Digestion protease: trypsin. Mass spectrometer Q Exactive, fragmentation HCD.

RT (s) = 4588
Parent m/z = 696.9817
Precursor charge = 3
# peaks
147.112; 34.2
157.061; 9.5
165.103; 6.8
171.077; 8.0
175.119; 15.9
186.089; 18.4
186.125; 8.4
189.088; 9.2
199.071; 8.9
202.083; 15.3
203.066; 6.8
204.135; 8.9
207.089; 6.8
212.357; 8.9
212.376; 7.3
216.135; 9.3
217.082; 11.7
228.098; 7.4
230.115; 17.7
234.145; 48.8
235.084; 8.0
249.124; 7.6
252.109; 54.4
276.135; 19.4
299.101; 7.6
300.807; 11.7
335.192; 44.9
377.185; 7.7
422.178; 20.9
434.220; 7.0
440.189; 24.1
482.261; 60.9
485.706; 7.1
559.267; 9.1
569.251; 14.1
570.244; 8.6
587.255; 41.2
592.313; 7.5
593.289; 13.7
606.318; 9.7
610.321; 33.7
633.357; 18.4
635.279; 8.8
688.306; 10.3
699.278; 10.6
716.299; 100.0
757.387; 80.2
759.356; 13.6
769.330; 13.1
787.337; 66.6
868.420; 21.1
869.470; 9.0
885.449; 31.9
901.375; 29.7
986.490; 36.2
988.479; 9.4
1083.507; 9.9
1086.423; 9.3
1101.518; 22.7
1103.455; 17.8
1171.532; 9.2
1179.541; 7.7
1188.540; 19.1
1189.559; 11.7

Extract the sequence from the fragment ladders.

The 3+ precursor ion, m/z 696.9817, has neutral mass 2087.923 Da.

y ions, from the C-terminus, starting at water plus a proton (19.018):
y1 147.112: +128.094 = K
y2 234.145: +87.033 = S
y3 335.192: +101.047 = T
y4 482.261: +147.069 = F
y5 610.321: +128.060 = Q
y6 757.387: +147.066 = F
y7 885.449: +128.062 = Q
y8 986.490: +101.041 = T
y9 1101.518: +115.028 = D
y10 1188.540: +87.022 = S
Last y ion to MH+: 900.39 = an unread stretch

b fragments, read from the N-terminus, starting with one proton (1.007):
b2 252.109: +251.102 = a gap consistent with H + N
b4 440.189: +188.080 = a gap consistent with G + M, or S + T
b5 587.255: +147.066 = F
b6 716.299: +129.044 = E
b7 787.337: +71.038 = A
b8 901.375: +114.038 = N

Result: {251.102}{188.080}FEANSDTQFQFTSK, incomplete where a mass is shown.

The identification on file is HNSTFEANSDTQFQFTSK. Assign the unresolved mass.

251.102 Da is HN, whose residues add up to 251.102.
188.080 Da is ST, whose residues add up to 188.080.
Whole peptide: calculated 2087.918 Da, measured 2087.923.

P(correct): 0.99
Ion assignments: 147.112 is y1+ | 171.077 is int(ST-H2O) | 186.089 is int(AN) | 189.088 is int(ST) | 199.071 is int(DT-H2O) | 202.083 is int(NS) | 203.066 is int(SD) | 216.135 is y2-H2O+ | 217.082 is int(DT) | 230.115 is int(TQ) | 234.145 is y2+ | 235.084 is b2-NH3+ | 249.124 is int(TF) | 252.109 is b2+ | 276.135 is int(QF) | 335.192 is y3+ | 422.178 is b4-H2O+ | 434.220 is y7-H2O++ | 440.189 is b4+ | 482.261 is y4+ | 485.706 is b9-H2O++ | 569.251 is b5-H2O+ | 587.255 is b5+ | 592.313 is y5-H2O+ | 593.289 is y5-NH3+ | 610.321 is y5+ | 688.306 is a6+ | 699.278 is b6-NH3+ | 716.299 is b6+ | 757.387 is y6+ | 769.330 is b7-H2O+ | 787.337 is b7+ | 868.420 is y7-NH3+ | 885.449 is y7+ | 901.375 is b8+ | 986.490 is y8+ | 1083.507 is y9-H2O+ | 1086.423 is b10-NH3+ | 1101.518 is y9+ | 1171.532 is y10-NH3+ | 1188.540 is y10+